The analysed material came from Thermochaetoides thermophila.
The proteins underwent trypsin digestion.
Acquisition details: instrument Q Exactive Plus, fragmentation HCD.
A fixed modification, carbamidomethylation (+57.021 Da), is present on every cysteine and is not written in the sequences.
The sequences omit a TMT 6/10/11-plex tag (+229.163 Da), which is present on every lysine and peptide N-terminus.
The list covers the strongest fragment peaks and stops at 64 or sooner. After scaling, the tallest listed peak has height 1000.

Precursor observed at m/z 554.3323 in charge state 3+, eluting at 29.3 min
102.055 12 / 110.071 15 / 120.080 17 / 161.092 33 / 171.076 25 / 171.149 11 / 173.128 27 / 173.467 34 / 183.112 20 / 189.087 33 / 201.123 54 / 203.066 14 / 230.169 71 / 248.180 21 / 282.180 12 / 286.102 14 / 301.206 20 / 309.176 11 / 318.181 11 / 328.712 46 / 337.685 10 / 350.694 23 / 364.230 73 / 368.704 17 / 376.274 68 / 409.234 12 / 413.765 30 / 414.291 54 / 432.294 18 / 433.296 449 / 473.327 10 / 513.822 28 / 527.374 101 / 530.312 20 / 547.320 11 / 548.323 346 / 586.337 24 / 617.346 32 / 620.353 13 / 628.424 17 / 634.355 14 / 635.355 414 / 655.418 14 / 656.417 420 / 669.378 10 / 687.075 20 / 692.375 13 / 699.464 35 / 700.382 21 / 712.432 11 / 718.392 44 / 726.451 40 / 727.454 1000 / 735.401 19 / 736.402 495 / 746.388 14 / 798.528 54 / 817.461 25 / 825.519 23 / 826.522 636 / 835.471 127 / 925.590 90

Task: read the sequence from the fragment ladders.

The precursor, m/z 554.3323 with charge state 3+, has neutral mass 1659.975 Da.

From a start of water plus a proton (19.018), the y ions read from the C-terminal end:
y1 376.274: +357.256 = K(+229.16)
y2 433.296: +57.022 = G
y3 548.323: +115.027 = tentatively D
y4 635.355: +87.032 = S
y5 736.402: +101.047 = T
y6 835.471: +99.069 = V
From: last y ion; to: whole peptide (MH+); difference: 825.51 = a gap that this step does not resolve

b series, read from the N-terminus, beginning at a proton (1.007):
b1 301.206: +300.199 = A with the terminal +229.16
b2 414.291: +113.085 = L/I
b3 527.374: +113.083 = L/I
b4 656.417: +129.043 = E
b5 727.454: +71.037 = A
b6 826.522: +99.068 = V
b7 925.590: +99.068 = V

Together the steps give ALLEAVVTS[115.027]GK, with each open stretch written as its mass. L is written for L/I.

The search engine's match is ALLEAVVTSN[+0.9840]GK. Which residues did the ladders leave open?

- N[+0.9840]: calculated 115.027, observed 115.027
Peptide mass: 1659.981 Da (calculated).

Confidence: 99%
Explained peaks: 727.454 b5; 826.522 b6; 736.402 y5; 433.296 y2; 656.417 b4; 635.355 y4; 548.323 y3; 835.471 y6; 527.374 b3; 925.590 b7; 230.169 intact tag; 376.274 y1; 201.123 internal VT; 414.291 b2; 798.528 a6; 718.392 y5-H2O; 161.092 internal TS-CO; 189.087 internal TS; 617.346 y4-H2O; 173.128 internal VT-CO; 817.461 y6-H2O; 171.076 internal TS-H2O; 530.312 y3-H2O; 183.112 internal VT-H2O; 301.206 b1; 628.424 a4; 368.704 y5++; 203.066 internal SN[+0.9840]; 102.055 immonium E; 409.234 y6-H2O++; 309.176 y4-H2O++; 318.181 y4++